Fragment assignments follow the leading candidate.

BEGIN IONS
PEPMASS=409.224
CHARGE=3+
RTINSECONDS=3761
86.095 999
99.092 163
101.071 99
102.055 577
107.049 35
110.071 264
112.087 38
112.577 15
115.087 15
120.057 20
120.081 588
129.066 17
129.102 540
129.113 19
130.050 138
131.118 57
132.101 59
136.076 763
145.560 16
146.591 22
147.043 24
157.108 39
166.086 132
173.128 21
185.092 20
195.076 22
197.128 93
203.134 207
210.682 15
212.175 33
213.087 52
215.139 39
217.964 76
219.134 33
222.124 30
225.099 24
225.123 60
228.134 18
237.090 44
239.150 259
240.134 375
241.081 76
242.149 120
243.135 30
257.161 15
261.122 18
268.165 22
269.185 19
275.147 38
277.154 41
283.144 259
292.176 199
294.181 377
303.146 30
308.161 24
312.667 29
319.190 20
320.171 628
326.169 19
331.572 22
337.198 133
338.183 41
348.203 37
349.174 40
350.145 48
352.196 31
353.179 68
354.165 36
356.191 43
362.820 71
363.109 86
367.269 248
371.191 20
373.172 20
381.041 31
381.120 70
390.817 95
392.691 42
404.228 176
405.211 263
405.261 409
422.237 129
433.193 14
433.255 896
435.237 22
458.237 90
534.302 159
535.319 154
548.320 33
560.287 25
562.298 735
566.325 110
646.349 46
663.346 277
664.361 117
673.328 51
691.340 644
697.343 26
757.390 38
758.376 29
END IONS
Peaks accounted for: 166.086 (y1 +F), 294.181 (y2 +K), 422.237 (y3 +Q), 535.319 (y4 +L), 268.165 (y4^2), 664.361 (y5 +E), 320.171 (b2 +RY), 433.255 (b3 +I), 562.298 (b4 +E), 691.340 (b5 +E), 277.154 (y2-NH3), 404.228 (y3-H2O), 405.211 (y3-NH3), 646.349 (y5-H2O), 303.146 (b2-NH3), 673.328 (b5-H2O), 129.113 (a1), 292.176 (a2), 405.261 (a3), 534.302 (a4), 663.346 (a5), 215.139 (int. IE-CO), 225.123 (int. IE-H2O), 242.149 (int. LQ), 243.135 (int. IE), 257.161 (int. QK), 353.179 (int. ELQ-H2O), 371.191 (int. ELQ), 86.095 (imm. L/I), 101.071 (imm. Q), 102.055 (imm. E), 112.087 (imm. R-NH3), 120.081 (imm. F), 136.076 (imm. Y)
Ranked matches:
1. RYIEELQKF [very strong]
Chemical formula: C57H88N14O16 | Cleavages seen: 7 of 8

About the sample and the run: Material from Homo sapiens was analysed. Recorded for this sample: extract: MHC class I immunoprecipitated peptides. The experiment did not involve protease digestion of the sample. MS instrument: orbitrap.